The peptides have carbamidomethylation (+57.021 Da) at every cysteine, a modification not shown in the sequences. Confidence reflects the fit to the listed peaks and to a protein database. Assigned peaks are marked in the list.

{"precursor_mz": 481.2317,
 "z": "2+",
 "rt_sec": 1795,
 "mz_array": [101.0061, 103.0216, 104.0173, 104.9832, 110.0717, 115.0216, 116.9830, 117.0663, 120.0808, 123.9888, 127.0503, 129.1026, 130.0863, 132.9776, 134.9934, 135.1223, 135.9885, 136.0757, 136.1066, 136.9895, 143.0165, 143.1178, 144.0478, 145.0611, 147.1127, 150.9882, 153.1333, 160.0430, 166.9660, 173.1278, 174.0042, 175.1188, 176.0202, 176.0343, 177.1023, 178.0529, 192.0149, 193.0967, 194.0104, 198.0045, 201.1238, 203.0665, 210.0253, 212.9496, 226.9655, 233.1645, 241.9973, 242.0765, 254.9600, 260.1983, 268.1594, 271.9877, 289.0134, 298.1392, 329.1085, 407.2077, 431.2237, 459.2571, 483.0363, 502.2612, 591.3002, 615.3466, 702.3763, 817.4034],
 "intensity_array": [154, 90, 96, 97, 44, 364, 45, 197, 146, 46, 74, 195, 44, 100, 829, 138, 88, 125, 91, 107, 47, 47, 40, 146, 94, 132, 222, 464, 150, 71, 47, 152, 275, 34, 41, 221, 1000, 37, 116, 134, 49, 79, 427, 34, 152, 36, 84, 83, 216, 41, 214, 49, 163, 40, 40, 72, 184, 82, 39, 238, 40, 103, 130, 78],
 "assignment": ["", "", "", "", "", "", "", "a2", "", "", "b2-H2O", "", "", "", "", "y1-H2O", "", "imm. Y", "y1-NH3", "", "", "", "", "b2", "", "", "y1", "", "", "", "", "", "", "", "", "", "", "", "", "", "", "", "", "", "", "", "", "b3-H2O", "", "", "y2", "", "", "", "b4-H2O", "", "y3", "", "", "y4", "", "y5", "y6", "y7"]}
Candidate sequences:
1) GSDSIAYDK[+6.0201]: 99%
Elemental formula: C34[13C]6H62N10O17
Precursor mass error: -0.8 ppm
Share of listed intensity explained: 22%
Bond coverage: 7 of 8
Protein: Alpha-adducin (Add1, Q9QYC0)
Location: 132-140
Species: Mus musculus
Precursor neutral mass: 960.449 Da
Order not shown by the fragments: G1-S2

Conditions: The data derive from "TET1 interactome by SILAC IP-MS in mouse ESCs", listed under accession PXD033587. Material from Mus musculus was analysed. Conditions of this sample: material: embryonic stem cells; silac mix: Tet1 FLAG IP (light) vs empty vector IP (heavy). Protein digestion was performed with trypsin. Note that the data were acquired on LTQ Orbitrap Velos with HCD fragmentation.